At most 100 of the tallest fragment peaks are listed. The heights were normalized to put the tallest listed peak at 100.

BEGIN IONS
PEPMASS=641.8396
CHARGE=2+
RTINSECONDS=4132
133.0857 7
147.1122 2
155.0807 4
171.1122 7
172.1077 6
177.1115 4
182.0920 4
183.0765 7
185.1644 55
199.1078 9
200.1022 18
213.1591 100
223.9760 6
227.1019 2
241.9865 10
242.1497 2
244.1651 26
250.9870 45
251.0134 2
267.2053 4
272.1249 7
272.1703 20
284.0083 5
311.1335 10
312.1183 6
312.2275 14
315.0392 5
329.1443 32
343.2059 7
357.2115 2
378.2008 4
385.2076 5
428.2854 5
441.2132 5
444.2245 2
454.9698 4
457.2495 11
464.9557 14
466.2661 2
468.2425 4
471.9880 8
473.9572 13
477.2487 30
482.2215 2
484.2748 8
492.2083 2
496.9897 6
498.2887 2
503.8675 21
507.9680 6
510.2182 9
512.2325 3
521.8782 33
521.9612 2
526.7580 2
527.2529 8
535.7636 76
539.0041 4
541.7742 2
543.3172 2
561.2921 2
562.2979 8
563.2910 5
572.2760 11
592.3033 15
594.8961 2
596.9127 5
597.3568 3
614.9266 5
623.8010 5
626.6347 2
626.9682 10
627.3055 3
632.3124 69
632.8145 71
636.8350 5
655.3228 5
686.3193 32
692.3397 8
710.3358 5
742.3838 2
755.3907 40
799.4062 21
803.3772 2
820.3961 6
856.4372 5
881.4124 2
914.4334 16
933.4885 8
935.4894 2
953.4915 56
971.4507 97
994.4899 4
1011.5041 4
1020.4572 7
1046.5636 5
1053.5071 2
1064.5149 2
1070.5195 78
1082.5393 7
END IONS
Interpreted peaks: {"272.1703": "y2", "343.2059": "y3", "457.2495": "y4", "572.2760": "y5", "686.3193": "y6", "799.4062": "y7", "914.4334": "y8", "971.4507": "y9", "1070.5195": "y10", "535.7636": "y10++", "592.3033": "y11++", "213.1591": "b2", "312.2275": "b3", "484.2748": "b5", "597.3568": "b6", "1011.5041": "b10", "526.7580": "y10-H2O++", "527.2529": "y10-NH3++", "466.2661": "b5-H2O", "994.4899": "b10-NH3", "185.1644": "a2", "272.1249": "int VGD", "385.2076": "int LVGD"}
Putative peptide: VLVGDLNDNAPR
Confidence: 99%
Mods: none
Precursor mass error: -2.4 ppm
Explained intensity: 44%
Backbone bonds with an ion: 10 of 11
Observed mass: 1281.665 Da
Order not fixed by the main ion series: P11-R12

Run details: The sample analysed here came from Homo sapiens. Proteins were digested with trypsin. How were the ions fragmented? By HCD.